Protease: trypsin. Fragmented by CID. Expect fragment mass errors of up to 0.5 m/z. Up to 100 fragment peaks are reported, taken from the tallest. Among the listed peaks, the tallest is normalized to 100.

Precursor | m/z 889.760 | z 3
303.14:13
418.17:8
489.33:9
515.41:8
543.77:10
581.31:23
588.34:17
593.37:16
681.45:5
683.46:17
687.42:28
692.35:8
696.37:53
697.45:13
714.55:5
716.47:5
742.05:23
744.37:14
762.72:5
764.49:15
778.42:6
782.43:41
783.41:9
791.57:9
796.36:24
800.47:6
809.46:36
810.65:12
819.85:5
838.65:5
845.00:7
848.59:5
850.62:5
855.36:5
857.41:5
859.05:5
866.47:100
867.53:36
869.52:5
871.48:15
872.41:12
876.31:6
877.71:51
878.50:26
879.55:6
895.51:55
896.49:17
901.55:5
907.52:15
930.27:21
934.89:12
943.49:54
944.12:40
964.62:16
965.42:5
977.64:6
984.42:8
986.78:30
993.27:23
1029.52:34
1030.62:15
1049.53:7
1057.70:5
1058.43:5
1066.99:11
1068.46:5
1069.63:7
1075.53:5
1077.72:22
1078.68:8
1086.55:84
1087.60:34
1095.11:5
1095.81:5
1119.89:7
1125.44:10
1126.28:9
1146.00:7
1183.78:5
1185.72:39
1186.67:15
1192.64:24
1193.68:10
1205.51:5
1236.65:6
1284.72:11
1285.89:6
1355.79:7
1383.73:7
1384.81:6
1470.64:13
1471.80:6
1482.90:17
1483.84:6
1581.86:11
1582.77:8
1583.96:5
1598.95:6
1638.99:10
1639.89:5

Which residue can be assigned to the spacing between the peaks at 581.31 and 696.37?
Subtraction gives 115.06, which matches the residue mass of aspartate (D) (115.03).

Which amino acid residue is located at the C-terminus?
R (arginine).

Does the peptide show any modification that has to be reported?
Negative.

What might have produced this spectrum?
{"VDYTGFVIPDEFVVGYGLDYDQR": "secure, 99%"}

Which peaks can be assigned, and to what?
303.14 y2; 418.17 y3; 515.41 y8^2; 543.77 y9^2; 581.31 y4; 593.37 y10^2; 683.46 b6 or b12-18^2; 692.35 b12^2; 696.37 y5; 697.45 y5+i; 716.47 y12^2; 742.05 b13^2; 764.49 b7-18; 782.43 b7; 783.41 b7+i; 791.57 b14^2; 809.46 y6; 810.65 y6+i; 838.65 y14^2; 866.47 y7; 867.53 y7+i; 895.51 b8; 896.49 b8+i; 901.55 b16^2; 930.27 b17^2; 943.49 y16^2; 964.62 a9; 977.64 b18-18^2; 986.78 b18^2; 993.27 y17^2; 1029.52 y8; 1030.62 y8+i; 1066.99 y18^2; 1068.46 y9-18; 1086.55 y9; 1087.60 y9+i; 1095.11 y19^2; 1125.44 b20^2; 1185.72 y10; 1186.67 y10+i; 1236.65 b11; 1284.72 y11; 1285.89 y11+i; 1383.73 b12; 1384.81 b12+i; 1482.90 b13; 1483.84 b13+i; 1581.86 b14; 1582.77 b14+i; 1638.99 b15; 1639.89 b15+i

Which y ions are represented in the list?
y2, y3, y4, y5, y6, y7, y8, y9, y10, y11, y12, y14, y16, y17, y18 and y19.